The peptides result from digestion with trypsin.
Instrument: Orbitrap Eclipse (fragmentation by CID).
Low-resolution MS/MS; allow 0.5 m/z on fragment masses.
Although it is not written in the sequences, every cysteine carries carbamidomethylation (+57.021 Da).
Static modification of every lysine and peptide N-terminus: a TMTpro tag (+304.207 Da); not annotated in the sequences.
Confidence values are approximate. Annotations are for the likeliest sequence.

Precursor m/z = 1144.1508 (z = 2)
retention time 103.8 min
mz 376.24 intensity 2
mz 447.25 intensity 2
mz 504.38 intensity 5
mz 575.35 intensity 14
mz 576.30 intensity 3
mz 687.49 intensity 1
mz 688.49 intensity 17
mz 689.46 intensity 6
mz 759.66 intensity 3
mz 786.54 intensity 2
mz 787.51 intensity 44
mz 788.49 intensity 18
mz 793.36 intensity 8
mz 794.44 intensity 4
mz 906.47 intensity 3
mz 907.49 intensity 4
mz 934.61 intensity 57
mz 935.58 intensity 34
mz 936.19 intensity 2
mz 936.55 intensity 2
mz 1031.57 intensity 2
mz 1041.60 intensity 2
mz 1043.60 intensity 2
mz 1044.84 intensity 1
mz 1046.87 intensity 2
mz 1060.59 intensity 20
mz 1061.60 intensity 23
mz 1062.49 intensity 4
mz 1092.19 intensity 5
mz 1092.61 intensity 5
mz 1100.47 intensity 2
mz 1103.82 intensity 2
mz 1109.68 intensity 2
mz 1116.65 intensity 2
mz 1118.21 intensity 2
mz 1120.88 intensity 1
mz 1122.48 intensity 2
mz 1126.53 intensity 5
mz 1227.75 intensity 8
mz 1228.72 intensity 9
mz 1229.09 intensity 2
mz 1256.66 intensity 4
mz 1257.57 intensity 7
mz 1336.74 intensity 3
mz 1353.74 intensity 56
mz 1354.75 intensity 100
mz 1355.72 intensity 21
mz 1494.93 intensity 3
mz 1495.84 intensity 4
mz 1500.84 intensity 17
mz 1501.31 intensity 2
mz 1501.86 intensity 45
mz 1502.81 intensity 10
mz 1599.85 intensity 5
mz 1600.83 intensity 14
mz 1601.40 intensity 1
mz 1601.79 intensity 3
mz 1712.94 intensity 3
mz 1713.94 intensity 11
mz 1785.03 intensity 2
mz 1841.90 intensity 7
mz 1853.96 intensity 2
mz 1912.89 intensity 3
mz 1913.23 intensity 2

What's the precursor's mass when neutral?
The m/z less the proton mass (1.00728), all multiplied by 2, is 2286.287 Da.

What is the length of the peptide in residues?
Peptide length = 19 residues.

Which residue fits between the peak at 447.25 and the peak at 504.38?
Spacing 57.13 -> glycine (G), residue mass 57.02.

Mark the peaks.
y6 (793.36), y7 (906.47), y9 (1060.59), y11 (1256.66), y12 (1353.74), y13 (1500.84), y14 (1599.85), y15 (1712.94), b1 (376.24), b2 (447.25), b3 (504.38), b4 (575.35), b5 (688.49), b6 (787.51), b7 (934.61), b10 (1227.75), b13 (1494.93), y12-NH3 (1336.74), a6 (759.66), b4 iso1 (576.30), b5 iso1 (689.46), b6 iso1 (788.49), y6 iso1 (794.44), b7 iso1 (935.58)

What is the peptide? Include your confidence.
AAGALVFPPVPGLPFNPYR 0.99

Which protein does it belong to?
Rossmann fold nucleotide-binding protein (KY5_5805c, A0A291QHA3), residues 77 to 95.

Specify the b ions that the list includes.
b1, b2, b3, b4, b5, b6, b7, b10 and b13.